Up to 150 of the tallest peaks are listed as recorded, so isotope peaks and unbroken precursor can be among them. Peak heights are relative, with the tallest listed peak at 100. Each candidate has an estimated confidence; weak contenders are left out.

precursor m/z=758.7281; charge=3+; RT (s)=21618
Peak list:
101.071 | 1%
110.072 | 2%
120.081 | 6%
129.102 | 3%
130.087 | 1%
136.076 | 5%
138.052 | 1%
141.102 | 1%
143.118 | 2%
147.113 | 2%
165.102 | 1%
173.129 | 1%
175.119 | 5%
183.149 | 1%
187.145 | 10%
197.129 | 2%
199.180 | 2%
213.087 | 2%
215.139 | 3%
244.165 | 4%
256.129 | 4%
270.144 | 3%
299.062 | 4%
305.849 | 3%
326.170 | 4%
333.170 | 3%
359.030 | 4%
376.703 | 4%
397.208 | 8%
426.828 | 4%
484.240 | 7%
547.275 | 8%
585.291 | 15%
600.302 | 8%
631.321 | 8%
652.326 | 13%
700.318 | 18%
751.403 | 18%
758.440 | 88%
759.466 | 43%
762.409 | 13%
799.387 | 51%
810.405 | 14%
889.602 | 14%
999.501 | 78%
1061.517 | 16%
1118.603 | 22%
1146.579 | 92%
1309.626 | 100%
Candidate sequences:
- TIPASPVEAVYFSIVDC(+57.02)LHR	90%
Mods: carbamidomethylation on C17; Theoretical neutral mass: 2273.1514 Da; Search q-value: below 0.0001; From protein: Putative cytidine and deoxycytidylate deaminase family, related protein (BN1205_074670, A0A125YNT6); Taxon: Toxoplasma gondii; Order not shown by the fragments: T1-I2, P3-V10, S13-I14, C17-H19
Peaks accounted for: H immonium 110.072, F immonium 120.081, Y immonium 136.076, y(1) 175.119, a(2) 187.145, b(2)-H2O 197.129, b(2) 215.139, internal PAS 256.129, internal PVE 326.170, internal PVEA 397.208, y(4) 585.291, y(5) 700.318, y(6) 799.387, y(8) 999.501, y(9) 1146.579, y(10) 1309.626

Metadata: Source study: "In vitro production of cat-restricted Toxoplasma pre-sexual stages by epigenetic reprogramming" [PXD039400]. Species in the dataset: Homo sapiens and Toxoplasma gondii RH. Digest: trypsin. Mass spectrometer: Q Exactive HF.